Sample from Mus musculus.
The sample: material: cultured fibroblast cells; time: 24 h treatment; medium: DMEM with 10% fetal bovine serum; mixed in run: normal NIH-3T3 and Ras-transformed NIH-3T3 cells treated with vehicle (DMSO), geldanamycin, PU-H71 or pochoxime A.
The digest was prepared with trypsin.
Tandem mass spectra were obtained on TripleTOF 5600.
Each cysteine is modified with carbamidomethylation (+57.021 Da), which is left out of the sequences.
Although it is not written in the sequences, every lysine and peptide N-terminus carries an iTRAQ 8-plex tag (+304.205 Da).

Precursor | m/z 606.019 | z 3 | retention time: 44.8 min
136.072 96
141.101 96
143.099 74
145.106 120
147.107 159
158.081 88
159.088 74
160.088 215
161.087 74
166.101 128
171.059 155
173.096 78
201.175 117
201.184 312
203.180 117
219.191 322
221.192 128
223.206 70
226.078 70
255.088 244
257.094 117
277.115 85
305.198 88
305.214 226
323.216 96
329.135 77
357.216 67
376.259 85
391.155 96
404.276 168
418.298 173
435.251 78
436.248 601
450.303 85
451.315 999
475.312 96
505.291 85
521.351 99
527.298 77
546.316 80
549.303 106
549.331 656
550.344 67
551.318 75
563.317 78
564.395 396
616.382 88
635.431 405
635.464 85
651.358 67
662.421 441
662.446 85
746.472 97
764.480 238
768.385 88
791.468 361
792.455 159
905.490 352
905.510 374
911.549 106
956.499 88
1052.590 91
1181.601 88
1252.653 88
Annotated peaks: {"305.214": "whole tag", "436.248": "b1", "451.315": "y1", "521.351": "a2", "549.331": "b2", "564.395": "y2", "635.431": "y3", "662.421": "b3", "746.472": "y4-H2O", "764.480": "y4", "791.468": "b4", "905.510": "b5", "911.549": "y5", "1052.590": "b6", "1181.601": "b7", "1252.653": "b8"}
Suggested sequence: MIIENFEALK
Match confidence: very strong, 99%
Mods: only the fixed ones | Chemical formula: C69[13C]14H138N18[15N]2O22S | Theoretical neutral mass: 1815.0426 Da | Matched intensity: 48% | Bond coverage: 9 of 9 | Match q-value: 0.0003 | Protein match: RNA-binding protein 26 (Rbm26, Q6NZN0) | Measured neutral mass: 1815.035 Da